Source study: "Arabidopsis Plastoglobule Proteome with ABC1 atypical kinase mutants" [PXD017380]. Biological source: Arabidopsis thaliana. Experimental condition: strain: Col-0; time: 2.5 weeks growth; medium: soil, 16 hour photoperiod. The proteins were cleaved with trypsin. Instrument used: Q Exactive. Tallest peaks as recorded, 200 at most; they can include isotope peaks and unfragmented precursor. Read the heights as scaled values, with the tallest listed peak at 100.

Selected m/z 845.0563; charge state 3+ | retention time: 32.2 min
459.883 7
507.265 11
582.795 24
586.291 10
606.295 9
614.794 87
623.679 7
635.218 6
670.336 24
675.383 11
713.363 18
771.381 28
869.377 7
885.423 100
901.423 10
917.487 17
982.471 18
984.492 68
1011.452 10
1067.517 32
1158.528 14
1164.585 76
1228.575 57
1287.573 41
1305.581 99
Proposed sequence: IYEAHVGMSSTEPM(+15.99)VNTYANFR (fairly high)
Mods: oxidation on M14
Elemental formula: C110H165N29O36S2
Calculated mass: 2532.1413 Da
Intensity explained: 83%
Cleavages seen: 8 of 21
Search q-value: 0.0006
Peak identities: y4 (507.265); y10-CH4SO 2+ (582.795); y10 2+ (614.794); y5 (670.336); b6 (713.363); y6 (771.381); y7 (885.423); b8 (901.423); y8 (984.492); b11-H2O (1158.528); y10-CH4SO (1164.585); y10 (1228.575); b12-H2O (1287.573); b12 (1305.581)